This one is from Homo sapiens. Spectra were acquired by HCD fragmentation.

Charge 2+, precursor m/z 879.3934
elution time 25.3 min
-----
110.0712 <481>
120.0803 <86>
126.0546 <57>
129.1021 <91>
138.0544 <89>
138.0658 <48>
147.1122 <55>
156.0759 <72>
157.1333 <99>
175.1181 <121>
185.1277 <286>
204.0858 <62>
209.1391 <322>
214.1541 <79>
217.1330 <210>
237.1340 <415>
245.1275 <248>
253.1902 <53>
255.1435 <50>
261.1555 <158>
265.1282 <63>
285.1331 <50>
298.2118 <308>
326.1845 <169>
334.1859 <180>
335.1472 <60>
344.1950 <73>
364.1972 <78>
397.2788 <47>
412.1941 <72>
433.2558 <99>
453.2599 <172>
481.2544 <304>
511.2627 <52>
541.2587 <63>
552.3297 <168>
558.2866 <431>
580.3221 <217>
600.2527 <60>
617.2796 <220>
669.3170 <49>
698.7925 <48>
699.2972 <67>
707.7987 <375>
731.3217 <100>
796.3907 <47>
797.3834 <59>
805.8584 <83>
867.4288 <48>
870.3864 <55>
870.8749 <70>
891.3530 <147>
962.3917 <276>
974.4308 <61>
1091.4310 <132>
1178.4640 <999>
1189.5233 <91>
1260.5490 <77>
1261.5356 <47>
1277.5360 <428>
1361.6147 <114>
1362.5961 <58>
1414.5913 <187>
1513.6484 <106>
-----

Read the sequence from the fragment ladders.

The precursor, m/z 879.3934 with charge state 2+, has neutral mass 1756.772 Da.

y series read C-terminus first; origin at water plus a proton (19.018):
y1 175.1181: +156.1003 = R
y2 335.1472: +160.0291 = C(+57.02)
y 617.2796: +282.1324 = an unread stretch
y 731.3217: +114.0421 = N
y 891.3530: +160.0313 = C(+57.02)
y 962.3917: +71.0387 = A
y 1091.4310: +129.0393 = E
y 1178.4640: +87.0330 = S
y 1277.5360: +99.0720 = V
y 1414.5913: +137.0553 = H
y 1513.6484: +99.0571 = V
Intact peptide (MH+) less the final y ion: 244.13 = a gap (could be F + P, or L/I + M, in either order)

Starting from a proton (1.007), the b series reads from the N-terminus:
b2 245.1275: +244.1202 = a gap (could be F + P, or L/I + M, in either order)
b3 344.1950: +99.0675 = V
b4 481.2544: +137.0594 = H
b5 580.3221: +99.0677 = V
b7 796.3907: +216.0686 = a gap (could be D + T, or E + S, in either order)
b8 867.4288: +71.0381 = A

Reading, N- to C-terminus: [244.1202]VHVSEAC(+57.02)N[282.1324]C(+57.02)R (unresolved stretches are given as masses).

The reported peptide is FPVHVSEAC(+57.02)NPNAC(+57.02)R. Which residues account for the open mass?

244.1202 Da is FP, whose residues add up to 244.121.
282.1324 Da is PNA, whose residues add up to 282.133.
The peptide's calculated mass is 1756.777 Da.

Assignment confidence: 99%
Fragment ions:
immonium H: 110.0712
immonium F: 120.0803
y1: 175.1181
VH-CO internal: 209.1391
a2: 217.1330
VH internal: 237.1340
b2: 245.1275
b3-H2O: 326.1845
PVH internal: 334.1859
y2: 335.1472
b3: 344.1950
PVHV internal: 433.2558
a4: 453.2599
b4: 481.2544
a5: 552.3297
b5: 580.3221
y5-NH3: 600.2527
y5: 617.2796
y12-H2O++: 698.7925
y12-H2O++ isotope: 699.2972
y12++: 707.7987
y6: 731.3217
b7: 796.3907
y14++: 805.8584
b8: 867.4288
precursor-H2O++: 870.3864
precursor-NH3++: 870.8749
y7: 891.3530
y8: 962.3917
y9: 1091.4310
y10: 1178.4640
y11: 1277.5360
y12: 1414.5913
y13: 1513.6484